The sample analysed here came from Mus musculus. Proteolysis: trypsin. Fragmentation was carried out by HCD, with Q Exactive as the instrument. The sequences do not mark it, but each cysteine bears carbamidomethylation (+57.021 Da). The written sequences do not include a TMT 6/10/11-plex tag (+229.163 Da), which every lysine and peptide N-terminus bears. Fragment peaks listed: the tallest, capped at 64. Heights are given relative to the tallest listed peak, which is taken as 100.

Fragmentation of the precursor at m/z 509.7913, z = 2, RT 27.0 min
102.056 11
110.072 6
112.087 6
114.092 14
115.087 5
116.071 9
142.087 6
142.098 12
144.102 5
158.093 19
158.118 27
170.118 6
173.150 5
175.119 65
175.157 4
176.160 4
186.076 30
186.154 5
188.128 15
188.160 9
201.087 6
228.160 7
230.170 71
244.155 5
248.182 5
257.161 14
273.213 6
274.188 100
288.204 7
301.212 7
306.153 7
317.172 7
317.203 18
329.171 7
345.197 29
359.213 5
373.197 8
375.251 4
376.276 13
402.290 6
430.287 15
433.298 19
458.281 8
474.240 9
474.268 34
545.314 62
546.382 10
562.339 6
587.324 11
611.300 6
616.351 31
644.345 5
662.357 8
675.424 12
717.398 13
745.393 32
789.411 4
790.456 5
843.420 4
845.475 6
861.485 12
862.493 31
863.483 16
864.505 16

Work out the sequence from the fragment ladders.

The precursor appears at m/z 509.7913 with charge 2+; its neutral mass is 1017.568 Da.

From a start of water plus a proton (19.018), the y ions read from the C-terminal end:
y1 175.119: +156.101 = R
y2 274.188: +99.069 = V
y4 474.268: +200.080 = a gap that could be A + E
How far from the last y ion to MH+? 544.31 = a gap of unknown composition

b series | from N-terminus | start H+ (1.007):
b1 317.203: +316.196 = S with the terminal +229.16
b2 430.287: +113.084 = L/I
b3 545.314: +115.027 = D
b4 616.351: +71.037 = A
b5 745.393: +129.042 = E
From the final b ion to the full peptide (MH+, water subtracted): 255.17 = a gap that could be R + V

The peptide in the match is SIDAEVR, at 1017.566 Da by calculation. The mass differences alone cannot distinguish L from I.

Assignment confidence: 98%
Annotated peaks:
mz,ion
102.056,immonium E
112.087,immonium R-NH3
158.093,y(1)-NH3
175.119,y(1)
201.087,internal-AE
230.170,tag ion
257.161,y(2)-NH3
274.188,y(2)
317.203,b(1)
402.290,a(2)
430.287,b(2)
474.268,y(4)
545.314,b(3)
616.351,b(4)
717.398,a(5)
745.393,b(5)